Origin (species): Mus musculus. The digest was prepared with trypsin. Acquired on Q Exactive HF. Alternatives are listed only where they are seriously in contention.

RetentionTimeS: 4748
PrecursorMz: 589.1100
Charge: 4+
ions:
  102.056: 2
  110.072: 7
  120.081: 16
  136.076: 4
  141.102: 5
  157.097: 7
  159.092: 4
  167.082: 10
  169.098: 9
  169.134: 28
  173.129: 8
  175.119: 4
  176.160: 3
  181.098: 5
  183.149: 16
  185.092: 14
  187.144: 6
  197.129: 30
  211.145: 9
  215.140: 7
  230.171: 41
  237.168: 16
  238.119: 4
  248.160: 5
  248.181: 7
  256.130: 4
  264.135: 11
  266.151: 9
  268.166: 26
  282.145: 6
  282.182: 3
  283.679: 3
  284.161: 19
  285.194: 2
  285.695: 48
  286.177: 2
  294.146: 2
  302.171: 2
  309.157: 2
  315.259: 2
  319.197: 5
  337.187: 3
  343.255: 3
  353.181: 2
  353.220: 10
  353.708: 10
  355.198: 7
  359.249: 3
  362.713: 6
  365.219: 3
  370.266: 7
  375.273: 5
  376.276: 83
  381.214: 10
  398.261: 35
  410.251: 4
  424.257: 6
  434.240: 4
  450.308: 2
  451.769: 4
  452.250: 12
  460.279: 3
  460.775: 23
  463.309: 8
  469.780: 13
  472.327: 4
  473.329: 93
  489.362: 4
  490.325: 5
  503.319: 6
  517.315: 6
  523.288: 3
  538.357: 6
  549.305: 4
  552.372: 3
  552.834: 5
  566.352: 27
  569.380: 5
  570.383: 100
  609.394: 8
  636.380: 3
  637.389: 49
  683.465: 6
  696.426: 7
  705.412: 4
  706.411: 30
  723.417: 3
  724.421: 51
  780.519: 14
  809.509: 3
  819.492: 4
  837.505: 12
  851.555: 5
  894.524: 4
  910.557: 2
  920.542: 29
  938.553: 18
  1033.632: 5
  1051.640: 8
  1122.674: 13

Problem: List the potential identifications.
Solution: [TMT6plex]-PAPAASLTLAPSPVAPLPPK[TMT6plex] (90%)

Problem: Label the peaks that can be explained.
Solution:
570.383  y3
473.329  y2
376.276  y1
724.421  b6
637.389  b5
285.695  y3++
230.171  whole tag
398.261  b2
197.129  int PV
706.411  b6-H2O
920.542  b8-H2O
169.134  int PV-CO
566.352  b4
268.166  int PVA
284.161  int SPV
938.553  b8
183.149  int PL-CO
237.168  y2++
185.092  int PS
780.519  y5
1122.674  b10
452.250  int PSPVA
837.505  b7
264.135  int PSP-H2O
167.082  int PS-H2O
381.214  int PSPV
211.145  int PL
266.151  int SPV-H2O
169.098  int AP
609.394  a5
1051.640  b9
355.198  int SPVA
157.097  int PS-CO
215.140  int LT
696.426  a6
370.266  a2
683.465  y4
187.144  int LT-CO
538.357  a4
282.145  int PSP
1033.632  b9-H2O
141.102  int AP-CO
851.555  y6
256.130  int APS
549.305  int PSPVAP
238.119  int APS-H2O
819.492  b7-H2O
365.219  int PVAP
552.372  y3-H2O
809.509  a7
282.182  int LAP
359.249  y1-NH3
910.557  a8
353.181  int APSP
286.177  int TLA
302.171  int SLT

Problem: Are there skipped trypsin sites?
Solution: None.

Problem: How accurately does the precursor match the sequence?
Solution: The mass error is -3.3 ppm, as the calculated m/z is 589.1119.